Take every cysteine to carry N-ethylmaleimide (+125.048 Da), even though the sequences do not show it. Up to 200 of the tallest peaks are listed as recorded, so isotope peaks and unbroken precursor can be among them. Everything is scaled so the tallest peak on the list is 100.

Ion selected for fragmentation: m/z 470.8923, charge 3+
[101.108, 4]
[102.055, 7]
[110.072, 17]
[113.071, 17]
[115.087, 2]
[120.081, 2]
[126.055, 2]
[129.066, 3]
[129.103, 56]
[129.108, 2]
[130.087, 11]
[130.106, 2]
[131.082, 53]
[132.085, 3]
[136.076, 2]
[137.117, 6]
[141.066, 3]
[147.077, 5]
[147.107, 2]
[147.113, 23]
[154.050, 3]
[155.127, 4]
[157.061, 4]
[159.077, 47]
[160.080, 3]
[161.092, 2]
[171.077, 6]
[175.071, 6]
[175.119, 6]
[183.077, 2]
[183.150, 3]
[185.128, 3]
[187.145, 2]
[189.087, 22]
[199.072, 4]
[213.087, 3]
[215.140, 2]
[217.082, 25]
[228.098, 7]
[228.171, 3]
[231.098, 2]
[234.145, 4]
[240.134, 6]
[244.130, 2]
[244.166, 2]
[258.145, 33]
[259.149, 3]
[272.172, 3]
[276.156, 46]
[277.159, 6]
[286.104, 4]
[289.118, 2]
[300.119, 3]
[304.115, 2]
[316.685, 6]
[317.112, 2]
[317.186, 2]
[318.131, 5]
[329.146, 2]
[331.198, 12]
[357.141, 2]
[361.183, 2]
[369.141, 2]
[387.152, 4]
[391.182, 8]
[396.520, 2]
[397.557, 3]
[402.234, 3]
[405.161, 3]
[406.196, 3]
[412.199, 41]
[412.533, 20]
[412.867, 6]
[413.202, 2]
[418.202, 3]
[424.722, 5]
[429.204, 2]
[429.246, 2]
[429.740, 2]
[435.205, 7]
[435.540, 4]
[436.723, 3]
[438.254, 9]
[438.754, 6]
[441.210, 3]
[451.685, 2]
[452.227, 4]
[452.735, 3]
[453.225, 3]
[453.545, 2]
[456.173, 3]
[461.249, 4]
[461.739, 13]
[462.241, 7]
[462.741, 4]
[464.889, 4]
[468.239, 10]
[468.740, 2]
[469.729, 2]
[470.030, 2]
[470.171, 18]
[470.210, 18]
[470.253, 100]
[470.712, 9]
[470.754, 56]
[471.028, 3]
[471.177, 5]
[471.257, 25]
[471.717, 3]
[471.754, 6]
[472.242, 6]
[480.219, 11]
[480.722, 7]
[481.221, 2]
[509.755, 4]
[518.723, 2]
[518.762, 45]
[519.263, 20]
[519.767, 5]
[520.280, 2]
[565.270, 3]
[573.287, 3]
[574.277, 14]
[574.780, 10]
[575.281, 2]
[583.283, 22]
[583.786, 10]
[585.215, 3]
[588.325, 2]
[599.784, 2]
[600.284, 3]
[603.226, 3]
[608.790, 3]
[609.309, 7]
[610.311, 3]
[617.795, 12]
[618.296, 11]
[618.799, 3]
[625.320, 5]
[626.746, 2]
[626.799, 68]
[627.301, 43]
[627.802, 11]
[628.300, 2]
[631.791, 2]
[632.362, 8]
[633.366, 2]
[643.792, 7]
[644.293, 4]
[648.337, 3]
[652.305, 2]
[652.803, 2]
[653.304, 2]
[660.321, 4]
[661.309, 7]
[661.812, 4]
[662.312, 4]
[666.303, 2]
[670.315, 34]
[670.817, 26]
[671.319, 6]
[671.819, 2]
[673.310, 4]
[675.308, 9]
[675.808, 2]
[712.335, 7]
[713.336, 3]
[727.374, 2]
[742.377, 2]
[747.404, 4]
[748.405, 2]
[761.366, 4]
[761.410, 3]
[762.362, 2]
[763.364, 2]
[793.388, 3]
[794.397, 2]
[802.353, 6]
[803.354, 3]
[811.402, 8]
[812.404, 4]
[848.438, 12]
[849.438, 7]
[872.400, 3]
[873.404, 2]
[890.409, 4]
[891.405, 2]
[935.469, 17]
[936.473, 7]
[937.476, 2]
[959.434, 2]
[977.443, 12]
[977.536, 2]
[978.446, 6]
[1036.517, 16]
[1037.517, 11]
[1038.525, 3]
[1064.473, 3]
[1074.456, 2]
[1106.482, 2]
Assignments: 147.113 -> y1, 276.156 -> y2, 391.182 -> y3, 632.362 -> y5, 316.685 -> y5++, 761.410 -> y6, 848.438 -> y7, 424.722 -> y7++, 935.469 -> y8, 468.239 -> y8++, 1036.517 -> y9, 518.762 -> y9++, 583.283 -> y10++, 626.799 -> y11++, 418.202 -> y11+++, 670.315 -> y12++, 159.077 -> b2, 129.103 -> y1-H2O, 130.087 -> y1-NH3, 258.145 -> y2-H2O, 509.755 -> y9-H2O++, 574.277 -> y10-H2O++, 617.795 -> y11-H2O++, 661.309 -> y12-H2O++, 141.066 -> b2-H2O, 228.098 -> b3-H2O, 357.141 -> b4-H2O, 131.082 -> a2, 464.889 -> precursor-H2O+++, 147.077 -> int. SS-CO, 157.061 -> int. SS-H2O, 161.092 -> int. TS-CO, 171.077 -> int. TS-H2O, 175.071 -> int. SS, 189.087 -> int. TS, 199.072 -> int. SE-H2O, 213.087 -> int. ET-H2O, 217.082 -> int. SE, 231.098 -> int. ET, 244.130 -> int. KD, 286.104 -> int. SSE-H2O, 300.119 -> int. SET-H2O, 304.115 -> int. SSE, 318.131 -> int. SET, 405.161 -> int. SSET, 101.108 -> imm K, 102.055 -> imm E, 130.106 -> y1-H2O iso1, 132.085 -> a2 iso1, 160.080 -> b2 iso1, 259.149 -> y2-H2O iso1, 277.159 -> y2 iso1, 317.186 -> y5++ iso1, 468.740 -> y8++ iso1, 519.263 -> y9++ iso1, 519.767 -> y9++ iso2, 574.780 -> y10-H2O++ iso1, 575.281 -> y10-H2O++ iso2, 583.786 -> y10++ iso1, 618.296 -> y11-H2O++ iso1, 618.799 -> y11-H2O++ iso2, 627.301 -> y11++ iso1, 627.802 -> y11++ iso2, 628.300 -> y11++ iso3, 633.366 -> y5 iso1, 661.812 -> y12-H2O++ iso1, 662.312 -> y12-H2O++ iso2, 670.817 -> y12++ iso1, 671.319 -> y12++ iso2, 671.819 -> y12++ iso3, 849.438 -> y7 iso1, 936.473 -> y8 iso1, 937.476 -> y8 iso2, 1037.517 -> y9 iso1, 1038.525 -> y9 iso2
Shortlist:
1. ASSETSSEIKDEK, very high, 99%
Modified residues: none; Calculated mass: 1409.6522 Da; Intensity explained: 55%; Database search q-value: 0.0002; Observed mass: 1409.655 Da

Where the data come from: This sample is of Drosophila melanogaster origin. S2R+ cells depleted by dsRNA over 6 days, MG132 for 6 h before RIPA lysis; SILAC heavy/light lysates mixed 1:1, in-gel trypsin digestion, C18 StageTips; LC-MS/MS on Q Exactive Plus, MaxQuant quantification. Sample conditions: strain: S2R+; material: cells; silac mix: Hakai knockdown (heavy) vs lacZ control knockdown (light), forward. Digestion was done with trypsin. The spectra come from Q Exactive Plus, and fragmentation was by HCD.